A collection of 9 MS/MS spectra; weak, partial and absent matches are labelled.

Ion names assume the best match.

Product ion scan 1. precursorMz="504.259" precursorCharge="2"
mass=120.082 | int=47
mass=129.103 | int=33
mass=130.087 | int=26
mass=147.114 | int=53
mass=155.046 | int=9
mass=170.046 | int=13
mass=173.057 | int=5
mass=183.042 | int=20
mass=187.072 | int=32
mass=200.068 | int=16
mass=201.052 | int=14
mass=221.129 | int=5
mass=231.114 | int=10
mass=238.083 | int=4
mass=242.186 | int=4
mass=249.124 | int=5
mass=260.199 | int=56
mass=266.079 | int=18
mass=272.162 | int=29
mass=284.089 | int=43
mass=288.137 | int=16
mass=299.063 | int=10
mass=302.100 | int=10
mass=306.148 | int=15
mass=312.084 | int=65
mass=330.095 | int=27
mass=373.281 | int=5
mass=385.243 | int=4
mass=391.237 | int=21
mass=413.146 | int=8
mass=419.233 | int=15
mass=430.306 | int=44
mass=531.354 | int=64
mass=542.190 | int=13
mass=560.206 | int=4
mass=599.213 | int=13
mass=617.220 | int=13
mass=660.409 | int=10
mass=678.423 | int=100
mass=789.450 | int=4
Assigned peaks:
* 120.082 = immonium F
* 129.103 = y1-H2O
* 130.087 = y1-NH3
* 147.114 = y1
* 173.057 = a2
* 183.042 = b2-H2O
* 187.072 = GE internal
* 201.052 = b2
* 221.129 = FT-CO internal
* 231.114 = FT-H2O internal
* 242.186 = y2-H2O
* 249.124 = FT internal
* 260.199 = y2
* 272.162 = TGL internal
* 288.137 = FTG-H2O internal
* 302.100 = a3
* 306.148 = FTG internal
* 312.084 = b3-H2O
* 330.095 = b3
* 373.281 = y3
* 419.233 = FTGL internal
* 430.306 = y4
* 531.354 = y5
* 560.206 = b5-H2O
* 617.220 = b6-H2O
* 660.409 = y6-H2O
* 678.423 = y6
* 789.450 = y7-H2O
Candidate sequences:
1) (+27.99)-DGEFTGLLK, very likely, 85%
Formula: C45H70N10O16; Explained intensity: 81%; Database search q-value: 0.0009; Order taken from the database: D1-G2

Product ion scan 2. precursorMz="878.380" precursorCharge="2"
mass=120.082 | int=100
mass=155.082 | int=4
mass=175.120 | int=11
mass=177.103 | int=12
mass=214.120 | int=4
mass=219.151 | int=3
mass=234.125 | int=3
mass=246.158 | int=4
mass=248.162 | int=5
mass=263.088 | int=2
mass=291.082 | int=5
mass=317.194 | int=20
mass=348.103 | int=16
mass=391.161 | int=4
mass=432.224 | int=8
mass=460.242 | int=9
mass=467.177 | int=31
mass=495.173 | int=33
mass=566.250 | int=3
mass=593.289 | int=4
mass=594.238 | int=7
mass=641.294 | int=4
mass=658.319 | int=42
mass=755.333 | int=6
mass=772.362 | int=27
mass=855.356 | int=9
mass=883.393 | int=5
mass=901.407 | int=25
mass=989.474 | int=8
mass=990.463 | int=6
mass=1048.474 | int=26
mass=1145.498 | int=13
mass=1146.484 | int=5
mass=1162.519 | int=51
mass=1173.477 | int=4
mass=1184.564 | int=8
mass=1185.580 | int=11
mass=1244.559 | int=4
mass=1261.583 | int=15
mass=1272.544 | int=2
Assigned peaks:
* 120.082 = immonium F
* 175.120 = y1
* 214.120 = VN internal
* 246.158 = y2
* 263.088 = a2
* 291.082 = b2
* 317.194 = y3
* 348.103 = b3
* 391.161 = NFE internal
* 432.224 = y4
* 467.177 = a4
* 495.173 = b4
* 566.250 = a5
* 594.238 = b5
* 641.294 = y6-NH3
* 658.319 = y6
* 755.333 = y7-NH3
* 772.362 = y7
* 855.356 = b7
* 883.393 = y8-H2O
* 901.407 = y8
* 1048.474 = y9
* 1145.498 = y10-NH3
* 1162.519 = y10
* 1244.559 = y11-NH3
* 1261.583 = y11
Candidate sequences:
1) C(+39.99)FGFVNFENPEDAAR, likely, 75%

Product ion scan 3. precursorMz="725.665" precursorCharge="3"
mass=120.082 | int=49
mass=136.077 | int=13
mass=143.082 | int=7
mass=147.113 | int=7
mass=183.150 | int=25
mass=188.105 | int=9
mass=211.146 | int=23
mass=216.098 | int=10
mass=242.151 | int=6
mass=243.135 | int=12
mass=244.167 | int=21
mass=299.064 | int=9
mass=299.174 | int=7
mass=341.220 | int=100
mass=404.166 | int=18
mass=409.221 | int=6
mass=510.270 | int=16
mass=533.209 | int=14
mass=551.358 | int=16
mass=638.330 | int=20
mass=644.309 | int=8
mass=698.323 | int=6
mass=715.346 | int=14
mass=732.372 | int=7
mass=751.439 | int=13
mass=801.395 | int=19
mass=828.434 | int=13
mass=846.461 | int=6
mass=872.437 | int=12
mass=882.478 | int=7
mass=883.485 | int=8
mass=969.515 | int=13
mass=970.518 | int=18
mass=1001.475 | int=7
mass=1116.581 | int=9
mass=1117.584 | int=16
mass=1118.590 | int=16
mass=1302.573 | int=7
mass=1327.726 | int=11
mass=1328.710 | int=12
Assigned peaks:
* 120.082 = immonium F
* 136.077 = immonium Y
* 341.220 = LQV internal
* 404.166 = b3
* 409.221 = y3
* 510.270 = y4
* 533.209 = b4
* 638.330 = y5
* 801.395 = y6
* 872.437 = y7
* 1001.475 = y8
* 1302.573 = y11
Candidate sequences:
1) C(+39.99)FLELQVDGEEAYQTFSR, likely, 70%

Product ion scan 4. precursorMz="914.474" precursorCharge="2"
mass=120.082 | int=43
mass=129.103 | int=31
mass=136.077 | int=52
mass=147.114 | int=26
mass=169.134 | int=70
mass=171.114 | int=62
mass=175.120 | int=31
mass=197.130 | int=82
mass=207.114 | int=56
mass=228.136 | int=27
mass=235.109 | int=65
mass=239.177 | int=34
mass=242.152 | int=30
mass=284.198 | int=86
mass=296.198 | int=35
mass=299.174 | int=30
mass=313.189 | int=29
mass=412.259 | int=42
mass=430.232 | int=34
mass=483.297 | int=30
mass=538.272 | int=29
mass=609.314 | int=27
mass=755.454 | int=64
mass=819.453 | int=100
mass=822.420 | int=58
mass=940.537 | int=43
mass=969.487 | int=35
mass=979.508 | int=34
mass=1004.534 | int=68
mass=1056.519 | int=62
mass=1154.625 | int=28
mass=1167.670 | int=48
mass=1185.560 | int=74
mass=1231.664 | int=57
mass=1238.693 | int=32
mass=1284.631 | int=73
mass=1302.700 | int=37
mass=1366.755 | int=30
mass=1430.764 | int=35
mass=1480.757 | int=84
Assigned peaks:
* 120.082 = immonium F
* 136.077 = immonium Y
* 175.120 = y1
* 207.114 = a2
* 235.109 = b2
* 296.198 = PVV internal
* 822.420 = y7
* 969.487 = y8
* 1056.519 = y9
* 1185.560 = y10
* 1284.631 = y11
* 1480.757 = y13
Candidate sequences:
1) AYLPVVESFGFS(+27.99)SQLR, toss-up, 40%
2) AYLPVVESFGFSS(+27.99)QLR, toss-up, 40%
The peaks do not settle the modification site.
Source protein: Elongation factor 2 (LOS1, Q9ASR1); Protein positions: 771-786

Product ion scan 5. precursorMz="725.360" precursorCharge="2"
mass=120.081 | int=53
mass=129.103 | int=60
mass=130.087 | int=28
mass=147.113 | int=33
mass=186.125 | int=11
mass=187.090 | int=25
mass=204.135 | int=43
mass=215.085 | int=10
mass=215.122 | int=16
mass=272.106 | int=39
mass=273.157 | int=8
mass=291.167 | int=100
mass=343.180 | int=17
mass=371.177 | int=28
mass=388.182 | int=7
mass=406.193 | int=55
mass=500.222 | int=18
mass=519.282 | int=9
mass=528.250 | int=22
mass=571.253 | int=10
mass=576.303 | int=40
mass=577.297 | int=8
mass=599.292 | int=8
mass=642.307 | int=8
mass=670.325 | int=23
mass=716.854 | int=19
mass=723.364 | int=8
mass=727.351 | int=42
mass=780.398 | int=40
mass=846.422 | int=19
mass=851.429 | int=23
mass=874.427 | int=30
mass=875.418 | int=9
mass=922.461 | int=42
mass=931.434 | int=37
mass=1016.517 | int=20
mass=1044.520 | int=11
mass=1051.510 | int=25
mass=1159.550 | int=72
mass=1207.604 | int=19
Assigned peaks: nothing assigned
Candidate sequences: no confident match

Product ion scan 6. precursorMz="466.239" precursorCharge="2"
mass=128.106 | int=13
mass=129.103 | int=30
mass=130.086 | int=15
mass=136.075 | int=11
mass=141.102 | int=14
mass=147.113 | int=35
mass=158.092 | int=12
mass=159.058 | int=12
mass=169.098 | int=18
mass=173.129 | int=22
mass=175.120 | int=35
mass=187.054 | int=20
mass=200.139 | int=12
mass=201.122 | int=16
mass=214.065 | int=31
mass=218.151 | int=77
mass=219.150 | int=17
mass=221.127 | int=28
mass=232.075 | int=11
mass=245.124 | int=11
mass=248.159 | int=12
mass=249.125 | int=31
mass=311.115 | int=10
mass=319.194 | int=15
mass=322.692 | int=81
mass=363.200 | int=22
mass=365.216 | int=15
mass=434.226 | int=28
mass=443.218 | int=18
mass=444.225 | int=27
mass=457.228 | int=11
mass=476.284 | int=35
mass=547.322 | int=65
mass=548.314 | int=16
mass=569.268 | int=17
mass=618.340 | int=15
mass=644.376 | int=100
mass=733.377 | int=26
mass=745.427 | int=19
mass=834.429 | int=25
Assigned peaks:
* 158.092 = y1-NH3
* 175.120 = y1
* 187.054 = b2-H2O
* 245.124 = y2-NH3
* 322.692 = y6++
* 363.200 = y3
* 476.284 = y4
* 547.322 = y5
* 644.376 = y6
Candidate sequences:
1) M(+15.99)GT(-18.01)PALTSR, long shot, 35%

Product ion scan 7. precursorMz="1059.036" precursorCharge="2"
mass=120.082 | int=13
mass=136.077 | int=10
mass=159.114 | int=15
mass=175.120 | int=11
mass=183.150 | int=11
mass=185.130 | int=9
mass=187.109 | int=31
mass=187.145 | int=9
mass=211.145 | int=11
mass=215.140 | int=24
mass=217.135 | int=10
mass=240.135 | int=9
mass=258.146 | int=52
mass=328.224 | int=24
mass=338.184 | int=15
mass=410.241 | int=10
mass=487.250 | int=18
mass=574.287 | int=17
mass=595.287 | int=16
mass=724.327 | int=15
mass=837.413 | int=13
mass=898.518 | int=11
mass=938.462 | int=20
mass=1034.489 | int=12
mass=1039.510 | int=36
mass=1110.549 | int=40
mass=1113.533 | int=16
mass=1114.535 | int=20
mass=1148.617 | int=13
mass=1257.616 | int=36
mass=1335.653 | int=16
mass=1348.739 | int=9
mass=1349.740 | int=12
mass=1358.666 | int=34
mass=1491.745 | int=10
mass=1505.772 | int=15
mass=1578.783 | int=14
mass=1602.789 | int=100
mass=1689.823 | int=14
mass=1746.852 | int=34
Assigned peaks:
* 120.082 = immonium F
* 136.077 = immonium Y
* 159.114 = a2
* 175.120 = y1
* 185.130 = AL internal
* 187.109 = b2
* 187.145 = TL-CO internal
* 215.140 = TL internal
* 240.135 = b3-H2O
* 258.146 = b3
* 338.184 = y2
* 410.241 = b5-H2O
* 595.287 = y4
* 724.327 = y5
* 837.413 = y6
* 938.462 = y7
* 1039.510 = y8
* 1110.549 = y9
* 1257.616 = y10
* 1358.666 = y11
* 1602.789 = y13
* 1689.823 = y14
* 1746.852 = y15
Candidate sequences:
1) SVALGSPFTFATTLEQEYR, near certain, 99%
Formula: C96H145N23O31; Explained intensity: 70%; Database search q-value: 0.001; Source protein: Ketol-acid reductoisomerase, chloroplastic (At3g58610, Q05758); Protein positions: 289-307; Order taken from the database: S1-V2, P7-F8, Q16-E17

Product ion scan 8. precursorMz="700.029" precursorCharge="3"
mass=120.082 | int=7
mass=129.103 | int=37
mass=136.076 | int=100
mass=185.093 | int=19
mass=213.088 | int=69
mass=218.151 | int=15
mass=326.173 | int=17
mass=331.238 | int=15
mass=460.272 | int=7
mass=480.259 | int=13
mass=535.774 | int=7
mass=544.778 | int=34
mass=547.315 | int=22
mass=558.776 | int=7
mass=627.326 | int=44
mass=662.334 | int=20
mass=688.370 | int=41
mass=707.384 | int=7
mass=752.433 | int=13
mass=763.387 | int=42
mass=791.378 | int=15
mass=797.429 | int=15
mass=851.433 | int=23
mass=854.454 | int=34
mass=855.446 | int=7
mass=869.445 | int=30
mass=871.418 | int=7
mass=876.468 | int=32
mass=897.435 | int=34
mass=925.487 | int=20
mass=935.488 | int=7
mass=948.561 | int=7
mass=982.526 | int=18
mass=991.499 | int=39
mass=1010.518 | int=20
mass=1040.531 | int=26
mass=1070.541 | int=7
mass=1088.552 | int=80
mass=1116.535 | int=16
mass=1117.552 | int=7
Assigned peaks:
* 120.082 = immonium F
* 129.103 = y1-H2O
* 136.076 = immonium Y
* 185.093 = PD-CO internal
* 213.088 = PD internal
* 218.151 = y2
* 326.173 = LPD internal
* 331.238 = y3
* 460.272 = y4
* 535.774 = y10-H2O++
* 544.778 = y10++
* 547.315 = y5
* 662.334 = y6
* 763.387 = y7
* 869.445 = a7
* 876.468 = y8
* 897.435 = b7
* 982.526 = a8
* 991.499 = y9
* 1010.518 = b8
* 1070.541 = y10-H2O
* 1088.552 = y10
Candidate sequences:
1) KFETLS(+27.99)YLPDLTDSELAK, toss-up, 40%
2) KFET(+27.99)LSYLPDLTDSELAK, long shot, 10%
The peaks do not settle the modification site.

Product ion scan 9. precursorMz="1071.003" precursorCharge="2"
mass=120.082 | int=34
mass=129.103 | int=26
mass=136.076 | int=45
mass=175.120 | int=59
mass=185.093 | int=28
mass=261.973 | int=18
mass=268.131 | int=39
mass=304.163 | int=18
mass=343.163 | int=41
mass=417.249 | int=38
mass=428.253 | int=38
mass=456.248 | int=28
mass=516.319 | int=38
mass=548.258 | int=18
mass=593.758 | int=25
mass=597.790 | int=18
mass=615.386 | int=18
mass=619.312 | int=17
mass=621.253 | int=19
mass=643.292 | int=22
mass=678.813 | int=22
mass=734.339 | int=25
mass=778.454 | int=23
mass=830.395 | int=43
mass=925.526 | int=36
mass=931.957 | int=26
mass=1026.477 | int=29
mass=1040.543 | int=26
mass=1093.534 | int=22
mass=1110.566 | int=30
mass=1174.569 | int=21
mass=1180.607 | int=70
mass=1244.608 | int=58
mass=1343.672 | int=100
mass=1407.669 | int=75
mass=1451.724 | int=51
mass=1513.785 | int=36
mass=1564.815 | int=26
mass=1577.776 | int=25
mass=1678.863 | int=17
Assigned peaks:
* 120.082 = immonium F
* 136.076 = immonium Y
* 175.120 = y1
* 185.093 = PS internal
* 304.163 = y2
* 343.163 = PSTG internal
* 417.249 = y3
* 456.248 = PSTGI internal
* 516.319 = y4
* 615.386 = y5
* 619.312 = PSTGIY internal
* 621.253 = b6
* 734.339 = b7
* 778.454 = y6
* 925.526 = y7
* 931.957 = y16++
* 1040.543 = y8
* 1180.607 = y10-CH4SO
* 1244.608 = y10
* 1343.672 = y11-CH4SO
* 1407.669 = y11
* 1513.785 = y13-CH4SO
* 1577.776 = y13
Candidate sequences:
1) YDPSTGIYGM(+15.99)DFYVVLER, near certain, 99%
Formula: C98H141N21O31S; Explained intensity: 66%; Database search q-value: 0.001; Order taken from the database: Y1-D2, P3-T5, G9-M10

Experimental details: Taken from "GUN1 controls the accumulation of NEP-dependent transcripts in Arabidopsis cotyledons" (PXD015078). The sample comes from Arabidopsis thaliana. Proteins were subjected to digestion with trypsin. Measurements were performed with Q Exactive as the instrument.